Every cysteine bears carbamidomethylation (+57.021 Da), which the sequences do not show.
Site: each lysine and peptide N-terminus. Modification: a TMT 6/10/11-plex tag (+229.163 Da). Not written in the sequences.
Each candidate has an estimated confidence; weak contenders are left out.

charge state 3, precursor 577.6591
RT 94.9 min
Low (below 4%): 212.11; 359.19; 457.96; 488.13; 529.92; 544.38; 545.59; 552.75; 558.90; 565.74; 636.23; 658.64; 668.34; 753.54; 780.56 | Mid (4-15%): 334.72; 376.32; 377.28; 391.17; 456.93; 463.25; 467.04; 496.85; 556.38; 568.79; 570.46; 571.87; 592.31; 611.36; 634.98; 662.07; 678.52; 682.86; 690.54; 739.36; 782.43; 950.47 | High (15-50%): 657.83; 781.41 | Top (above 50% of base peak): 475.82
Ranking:
#1 IMHGIPNFESK 0.99
Molecular formula: C73[13C]8H129N17[15N]2O20S
Precursor error: -2.1 ppm
Intensity explained: 71%
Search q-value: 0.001
Peak annotations:
- 334.72: b4 2+
- 359.19: y1-NH3
- 376.32: y1
- 391.17: b5 2+
- 463.25: y2
- 475.82: y6 2+
- 496.85: b7 2+
- 570.46: b8 2+
- 571.87: precursor-H2O 3+
- 592.31: y3
- 611.36: b3
- 634.98: b9 2+
- 668.34: b4
- 678.52: b10 2+
- 739.36: y4
- 781.41: b5
- 782.43: b5 iso1
- 950.47: y6

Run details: Sample organism: Homo sapiens. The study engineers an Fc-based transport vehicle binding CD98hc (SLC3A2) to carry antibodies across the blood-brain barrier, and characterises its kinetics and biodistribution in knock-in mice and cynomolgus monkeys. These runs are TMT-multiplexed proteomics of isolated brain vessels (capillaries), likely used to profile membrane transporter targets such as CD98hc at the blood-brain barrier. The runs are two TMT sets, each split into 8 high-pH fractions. The digesting enzyme was trypsin. Run on Orbitrap Fusion, fragmented with CID. The fragment scans are low resolution (about ±0.5 m/z).